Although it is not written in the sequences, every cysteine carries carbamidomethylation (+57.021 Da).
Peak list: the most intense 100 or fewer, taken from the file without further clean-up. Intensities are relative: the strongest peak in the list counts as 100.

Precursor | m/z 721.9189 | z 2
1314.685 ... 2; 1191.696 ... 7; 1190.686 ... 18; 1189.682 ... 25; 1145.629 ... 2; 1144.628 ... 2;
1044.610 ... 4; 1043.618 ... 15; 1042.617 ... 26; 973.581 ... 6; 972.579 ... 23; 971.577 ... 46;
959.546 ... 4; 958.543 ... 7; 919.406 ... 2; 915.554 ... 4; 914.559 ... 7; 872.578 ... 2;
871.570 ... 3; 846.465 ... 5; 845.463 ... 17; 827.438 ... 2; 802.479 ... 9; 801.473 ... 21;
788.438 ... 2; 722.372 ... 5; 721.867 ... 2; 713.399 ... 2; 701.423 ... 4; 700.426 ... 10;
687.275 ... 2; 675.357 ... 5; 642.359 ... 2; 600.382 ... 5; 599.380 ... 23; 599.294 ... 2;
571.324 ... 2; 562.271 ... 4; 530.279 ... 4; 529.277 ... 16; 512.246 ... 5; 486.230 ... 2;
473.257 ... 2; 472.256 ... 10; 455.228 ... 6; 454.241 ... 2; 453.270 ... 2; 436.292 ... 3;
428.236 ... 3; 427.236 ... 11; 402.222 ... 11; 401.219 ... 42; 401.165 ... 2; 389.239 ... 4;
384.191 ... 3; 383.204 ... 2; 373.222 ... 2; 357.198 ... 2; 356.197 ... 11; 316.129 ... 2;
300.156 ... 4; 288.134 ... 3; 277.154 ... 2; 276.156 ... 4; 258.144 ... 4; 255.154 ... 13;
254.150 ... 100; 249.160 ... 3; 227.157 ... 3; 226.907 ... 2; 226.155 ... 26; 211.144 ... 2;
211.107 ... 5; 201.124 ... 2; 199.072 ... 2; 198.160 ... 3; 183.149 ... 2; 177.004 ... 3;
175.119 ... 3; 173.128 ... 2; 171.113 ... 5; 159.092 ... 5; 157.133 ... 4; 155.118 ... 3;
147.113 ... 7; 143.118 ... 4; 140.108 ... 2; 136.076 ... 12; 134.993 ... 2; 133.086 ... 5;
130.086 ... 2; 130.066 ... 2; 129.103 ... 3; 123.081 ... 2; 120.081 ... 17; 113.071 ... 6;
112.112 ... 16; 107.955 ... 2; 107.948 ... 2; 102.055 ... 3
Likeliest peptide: [Delta:H(2)C(2)]-INFAGLTTPLLEK
Chance of being right: 85%
Mods: an acetaldehyde adduct on the N-terminus; Precursor error: +3.6 ppm; Protein match: Uncharacterized protein (WBGene00111438, A0A454XUG5); Residues: 1179-1191; Organism: Pristionchus pacificus; Precursor neutral mass: 1441.823 Da; Residues the ladder does not order: P9-L10
Peak identities: 102.055 (imm. E) | 112.112 (a1) | 120.081 (imm. F) | 129.103 (y1-H2O) | 130.086 (y1-NH3) | 140.108 (b1) | 143.118 (int(GL-CO)) | 147.113 (y1) | 171.113 (int(GL)) | 183.149 (int(PL-CO)) | 211.144 (int(PL)) | 226.155 (a2) | 227.157 (a2 13C) | 254.150 (b2) | 255.154 (b2 13C) | 258.144 (y2-H2O) | 276.156 (y2) | 300.156 (int(TTP)) | 373.222 (a3) | 383.204 (b3-H2O) | 384.191 (b3-NH3) | 389.239 (y3) | 401.219 (b3) | 402.222 (b3 13C) | 453.270 (int(PLLE)) | 454.241 (b4-H2O) | 455.228 (b4-NH3) | 472.256 (b4) | 473.257 (b4 13C) | 512.246 (b5-NH3) | 529.277 (b5) | 530.279 (b5 13C) | 599.380 (y5) | 600.382 (y5 13C) | 642.359 (b6) | 700.426 (y6) | 701.423 (y6 13C) | 713.399 (precursor-NH3^2+) | 801.473 (y7) | 802.479 (y7 13C) | 827.438 (b8-NH3) | 914.559 (y8) | 915.554 (y8 13C) | 971.577 (y9) | 972.579 (y9 13C) | 973.581 (y9 13C2) | 1042.617 (y10) | 1043.618 (y10 13C) | 1189.682 (y11) | 1190.686 (y11 13C) | 1191.696 (y11 13C2)

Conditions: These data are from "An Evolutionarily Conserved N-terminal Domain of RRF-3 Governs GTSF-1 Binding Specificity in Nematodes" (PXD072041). The study's record names Caenorhabditis briggsae and Pristionchus pacificus. Recorded for this sample: material: whole animals (gravid adults); genotype: wild type; treatment: IgG control (rabbit IgG); time: adult; extract: immunoprecipitation. Enzyme: trypsin. The measurements used Q Exactive Plus as the mass spectrometer and HCD for fragmentation.